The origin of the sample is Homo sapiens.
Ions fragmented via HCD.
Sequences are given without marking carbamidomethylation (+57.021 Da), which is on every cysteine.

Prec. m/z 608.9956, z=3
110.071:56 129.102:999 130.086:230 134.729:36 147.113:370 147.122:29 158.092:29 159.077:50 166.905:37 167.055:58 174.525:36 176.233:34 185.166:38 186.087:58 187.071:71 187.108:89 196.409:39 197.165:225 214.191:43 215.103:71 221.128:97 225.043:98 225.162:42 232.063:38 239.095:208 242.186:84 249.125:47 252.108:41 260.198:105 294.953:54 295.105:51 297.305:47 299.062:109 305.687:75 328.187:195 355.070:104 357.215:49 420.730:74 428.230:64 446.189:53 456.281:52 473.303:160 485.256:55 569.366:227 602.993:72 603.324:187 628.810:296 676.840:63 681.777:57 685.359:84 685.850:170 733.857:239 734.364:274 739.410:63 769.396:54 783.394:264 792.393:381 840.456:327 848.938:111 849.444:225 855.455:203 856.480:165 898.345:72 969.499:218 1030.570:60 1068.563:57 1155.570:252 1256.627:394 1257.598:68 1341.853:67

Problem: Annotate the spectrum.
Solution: y1-H2O at 129.102, y11 at 1256.627, y14^2 at 792.393, y1 at 147.113, y7 at 840.456, y11^2 at 628.810, b13^2 iso1 at 734.364, b14^2 at 783.394, y10 at 1155.570, b13^2 at 733.857, y1-NH3 at 130.086, b5 at 569.366, y15^2 iso1 at 849.444, y8 at 969.499, internal-IDV at 328.187, precursor-NH3^3 at 603.324, b8 at 856.480, y4 at 473.303, y15^2 at 848.938, y2 at 260.198, internal-DV-CO at 187.108, b2 at 242.186, y12^2 at 685.359, y5^2 at 305.687, y7^2 at 420.730, precursor-H2O^3 at 602.993, internal-DV at 215.103, internal-GE at 187.071, y6 at 739.410, b12^2 at 676.840, b10-H2O at 1068.563, imm H at 110.071, y8^2 at 485.256, b4 at 456.281, internal-TG at 159.077, b3 at 357.215, a2 at 214.191, b2-NH3 at 225.162, internal-HN at 252.108

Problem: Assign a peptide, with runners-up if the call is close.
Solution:
1. KIDVITGEETEHNVLK | 99%

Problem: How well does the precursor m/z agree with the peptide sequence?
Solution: Since the calculated m/z is 608.9949, the error works out to +1.1 ppm.

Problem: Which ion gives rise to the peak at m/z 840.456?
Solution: m/z 840.456 is due to y7, that is, the last 7 residues (TEHNVLK), charge 1+.

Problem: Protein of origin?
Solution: Ran-binding protein 3-like (RANBP3L, Q86VV4), residues 286 to 301.

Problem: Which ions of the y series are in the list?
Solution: y1, y2, y4, y5, y6, y7, y8, y10, y11, y12, y14 and y15.